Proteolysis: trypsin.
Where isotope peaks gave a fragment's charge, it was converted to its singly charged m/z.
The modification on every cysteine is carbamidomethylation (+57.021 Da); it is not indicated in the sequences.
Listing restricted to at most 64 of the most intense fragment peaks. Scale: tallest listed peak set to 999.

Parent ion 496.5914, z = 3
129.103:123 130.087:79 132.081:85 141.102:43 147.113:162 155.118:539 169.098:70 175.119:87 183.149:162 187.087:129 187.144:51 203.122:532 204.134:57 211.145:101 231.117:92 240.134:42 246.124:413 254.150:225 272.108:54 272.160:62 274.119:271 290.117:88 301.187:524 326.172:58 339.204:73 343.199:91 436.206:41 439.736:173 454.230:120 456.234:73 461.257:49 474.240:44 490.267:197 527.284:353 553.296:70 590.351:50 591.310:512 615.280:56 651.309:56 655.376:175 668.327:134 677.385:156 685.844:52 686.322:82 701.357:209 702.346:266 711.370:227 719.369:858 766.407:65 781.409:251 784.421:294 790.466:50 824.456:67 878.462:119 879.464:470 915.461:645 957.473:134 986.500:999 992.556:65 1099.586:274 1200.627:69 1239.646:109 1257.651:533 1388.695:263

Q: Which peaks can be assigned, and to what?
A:
147.113,y(1)
204.134,y(2)
301.187,y(3)
527.284,y(5)
655.376,y(6)
784.421,y(7)
915.461,y(8)
986.500,y(9)
1099.586,y(10)
1200.627,y(11)
1257.651,y(12)
1388.695,y(13)
231.117,b(2)
129.103,y(1)-H2O
130.087,y(1)-NH3
766.407,y(7)-H2O
1239.646,y(12)-H2O
685.844,y(13)-H2O 2+
203.122,a(2)
254.150,GTL-H2O internal
272.108,MGT-H2O internal
272.160,GTL internal
290.117,MGT internal
343.199,GTLA internal

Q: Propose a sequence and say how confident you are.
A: VMGTLAMEKPEPGK
Estimated confidence: 0.99
Lower-ranked matches: none close

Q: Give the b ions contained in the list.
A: b2.

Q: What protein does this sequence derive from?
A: Cleavage and polyadenylation specificity factor 73 isoform X1 (LOC113501978, A0A7E5WG57, Trichoplusia ni), residues 470 to 483.

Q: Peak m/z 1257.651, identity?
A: m/z 1257.651 = y(12); the last 12 residues (GTLAMEKPEPGK), charge 1+.